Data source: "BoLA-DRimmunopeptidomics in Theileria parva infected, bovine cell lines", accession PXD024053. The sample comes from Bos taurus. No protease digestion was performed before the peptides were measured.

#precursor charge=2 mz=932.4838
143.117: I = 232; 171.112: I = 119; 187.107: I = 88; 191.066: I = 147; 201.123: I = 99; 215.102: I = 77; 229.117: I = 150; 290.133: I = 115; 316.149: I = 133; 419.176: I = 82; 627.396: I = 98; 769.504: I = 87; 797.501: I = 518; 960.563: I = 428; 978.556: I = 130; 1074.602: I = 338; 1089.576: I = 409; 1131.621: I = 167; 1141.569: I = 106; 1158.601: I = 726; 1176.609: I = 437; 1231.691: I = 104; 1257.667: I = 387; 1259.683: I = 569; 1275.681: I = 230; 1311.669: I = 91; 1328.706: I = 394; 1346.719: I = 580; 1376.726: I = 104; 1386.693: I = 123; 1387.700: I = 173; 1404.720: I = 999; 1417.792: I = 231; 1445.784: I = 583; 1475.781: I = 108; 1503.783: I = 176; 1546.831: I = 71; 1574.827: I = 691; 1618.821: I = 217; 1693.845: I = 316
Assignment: AVPFRILYNGQSVEVDG, 99%
Calculated mass: 1862.9527 Da | Mass error: +0.2 ppm | Matched intensity: 59% | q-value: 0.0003 | Source protein: Receptor-type tyrosine-protein phosphatase F (PTPRF, A7MBJ4) | Protein positions: 1032-1048 | Organism: Bos taurus | Precursor neutral mass: 1862.953 Da | Residues the ladder does not order: A1-V2, P3-L7, D16-G17
Fragment annotation:
143.117: I = 232 (a2); 171.112: I = 119 (b2); 187.107: I = 88 (int(SV)); 191.066: I = 147 (y2); 201.123: I = 99 (int(VE-CO)); 215.102: I = 77 (int(VD)); 229.117: I = 150 (int(VE)); 290.133: I = 115 (y3); 316.149: I = 133 (int(SVE)); 419.176: I = 82 (y4); 627.396: I = 98 (int(PFRIL)); 769.504: I = 87 (a7); 797.501: I = 518 (b7); 960.563: I = 428 (b8); 978.556: I = 130 (?); 1074.602: I = 338 (b9); 1089.576: I = 409 (?); 1131.621: I = 167 (b10); 1141.569: I = 106 (?); 1158.601: I = 726 (?); 1176.609: I = 437 (?); 1231.691: I = 104 (a11); 1257.667: I = 387 (?); 1259.683: I = 569 (b11); 1275.681: I = 230 (?); 1311.669: I = 91 (?); 1328.706: I = 394 (b12-H2O); 1346.719: I = 580 (b12); 1376.726: I = 104 (?); 1386.693: I = 123 (?); 1387.700: I = 173 (?); 1404.720: I = 999 (?); 1417.792: I = 231 (a13); 1445.784: I = 583 (b13); 1475.781: I = 108 (?); 1503.783: I = 176 (?); 1546.831: I = 71 (a14); 1574.827: I = 691 (b14); 1618.821: I = 217 (?); 1693.845: I = 316 (y15)